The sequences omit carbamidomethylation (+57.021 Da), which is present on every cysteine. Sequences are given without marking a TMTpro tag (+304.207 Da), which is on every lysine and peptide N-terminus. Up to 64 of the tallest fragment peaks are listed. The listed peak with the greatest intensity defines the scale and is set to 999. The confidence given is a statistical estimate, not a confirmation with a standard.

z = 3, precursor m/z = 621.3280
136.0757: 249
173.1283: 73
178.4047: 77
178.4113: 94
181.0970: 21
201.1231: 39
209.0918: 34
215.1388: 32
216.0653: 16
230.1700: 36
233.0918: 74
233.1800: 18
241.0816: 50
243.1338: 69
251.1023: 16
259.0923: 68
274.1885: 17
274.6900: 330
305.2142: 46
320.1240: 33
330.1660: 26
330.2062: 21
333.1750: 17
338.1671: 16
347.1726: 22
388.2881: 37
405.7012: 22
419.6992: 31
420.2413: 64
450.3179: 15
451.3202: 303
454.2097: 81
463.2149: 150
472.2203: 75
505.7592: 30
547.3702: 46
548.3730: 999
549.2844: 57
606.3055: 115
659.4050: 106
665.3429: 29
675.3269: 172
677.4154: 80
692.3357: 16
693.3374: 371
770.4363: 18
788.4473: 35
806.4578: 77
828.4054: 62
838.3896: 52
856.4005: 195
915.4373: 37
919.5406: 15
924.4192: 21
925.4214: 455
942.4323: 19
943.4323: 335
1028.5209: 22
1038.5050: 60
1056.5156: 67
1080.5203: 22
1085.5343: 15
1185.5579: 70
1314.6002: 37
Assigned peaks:
- y2+, 548.3730
- b6-H2O+, 925.4214
- b4+, 693.3374
- b6+, 943.4323
- y2++, 274.6900
- y1+, 451.3202
- immonium Y, 136.0757
- b5+, 856.4005
- b4-H2O+, 675.3269
- b3+, 606.3055
- y3-H2O+, 659.4050
- y3+, 677.4154
- y4+, 806.4578
- int SY-H2O, 233.0918
- int SL-CO, 173.1283
- b8+, 1185.5579
- int LE, 243.1338
- int EE, 259.0923
- b7+, 1056.5156
- b1+, 420.2413
- a5+, 828.4054
- b7-H2O+, 1038.5050
- b2+, 549.2844
- b5-H2O+, 838.3896
- int EE-H2O, 241.0816
- intact tag, 305.2142
- int SL, 201.1231
- b9+, 1314.6002
- a6+, 915.4373
- y4-H2O+, 788.4473
- int LE-CO, 215.1388
- a4+, 665.3429
- int SLE, 330.1660
- a7+, 1028.5209
- y3-H2O++, 330.2062
- int SY, 251.1023
- y5+, 919.5406
Proposed sequence: DEGSYSLEEPK [very high]
PTMs: only the fixed ones | Monoisotopic mass: 1860.9602 Da | Precursor error: +1.0 ppm | Matched intensity: 83% | Bond coverage: 10 of 10 | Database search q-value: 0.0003 | From protein: Syndecan-1 (SDC1, P18827) | Position in protein: 282-292 | Protein's organism: Homo sapiens | Neutral mass: 1860.962 Da

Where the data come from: The specimen is from Homo sapiens. HCT116 NP-40 lysates treated 30 min with 1 mM metabolite or water, heated 48-58 °C, soluble fraction pooled, SP3 trypsin/LysC digestion, TMTpro labelling, basic RP fractionation (12 fractions), nanoLC-MS/MS on Orbitrap Fusion Lumos, HCD MS2. Recorded for this sample: strain: HCT116; material: cell lysate; extract: soluble fraction after 48-58 °C heat gradient; multiplexed treatments: water control, O-acetyl-ADP-ribose, ADP-ribose, nicotinamide, NAD, AMP (1 mM each). Proteins were subjected to digestion with trypsin. Fragment spectra were generated by HCD and measured on Orbitrap Fusion Lumos.